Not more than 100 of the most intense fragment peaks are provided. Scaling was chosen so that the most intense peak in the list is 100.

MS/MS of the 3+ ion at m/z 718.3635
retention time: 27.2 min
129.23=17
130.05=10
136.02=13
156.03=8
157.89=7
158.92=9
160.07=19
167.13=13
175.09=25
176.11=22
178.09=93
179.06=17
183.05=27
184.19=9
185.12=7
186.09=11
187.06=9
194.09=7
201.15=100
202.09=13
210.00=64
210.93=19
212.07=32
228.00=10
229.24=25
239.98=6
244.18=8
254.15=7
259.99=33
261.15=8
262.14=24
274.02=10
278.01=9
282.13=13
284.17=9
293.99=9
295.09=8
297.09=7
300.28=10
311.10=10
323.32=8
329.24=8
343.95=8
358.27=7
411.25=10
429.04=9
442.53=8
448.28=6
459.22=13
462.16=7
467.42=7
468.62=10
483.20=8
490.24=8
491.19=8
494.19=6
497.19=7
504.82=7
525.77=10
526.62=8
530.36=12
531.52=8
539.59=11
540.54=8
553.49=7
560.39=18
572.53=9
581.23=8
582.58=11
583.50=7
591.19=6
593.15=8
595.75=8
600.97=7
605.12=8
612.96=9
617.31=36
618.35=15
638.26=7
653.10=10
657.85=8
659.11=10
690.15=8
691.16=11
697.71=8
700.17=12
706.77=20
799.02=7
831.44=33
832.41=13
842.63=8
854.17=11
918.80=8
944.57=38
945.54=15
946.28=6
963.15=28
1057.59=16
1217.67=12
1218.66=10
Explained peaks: 175.09 y1, 201.15 a2, 229.24 b2, 282.13 b3-H2O, 459.22 y4, 530.36 y5, 617.31 y6, 618.35 y6 13C, 799.02 y14^2, 831.44 y8, 832.41 y8 13C, 944.57 y9, 945.54 y9 13C, 963.15 y17^2, 1057.59 y10, 1217.67 y11, 1218.66 y11 13C
Putative IDs:
  EVAEQGKH[Carbamidomethyl]C[Carbamidomethyl]ILDVSANAVR: highly likely
Modifications: carbamidomethylation on H8 and carbamidomethylation on C9; Precursor error: -0.4 ppm; Cleavages seen: 10 of 18; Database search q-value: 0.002; Measured neutral mass: 2152.069 Da; Residues the ladder does not order: E1-V2, A3-Q5, G6-H8, D12-V13, N16-V18

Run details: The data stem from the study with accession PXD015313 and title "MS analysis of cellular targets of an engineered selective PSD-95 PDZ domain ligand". The sample originates from Rattus norvegicus. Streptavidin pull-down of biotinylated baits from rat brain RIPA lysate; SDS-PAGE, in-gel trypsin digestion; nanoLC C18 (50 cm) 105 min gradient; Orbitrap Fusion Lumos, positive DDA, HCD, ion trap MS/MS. Sample details: strain: Sprague-Dawley; material: brain lysate pull-down; extract: streptavidin pull-down, in-gel tryptic digest. Protease for the digest: trypsin. Note that the data were acquired on Orbitrap Fusion Lumos with HCD fragmentation. The fragment scans are low resolution (about ±0.5 m/z).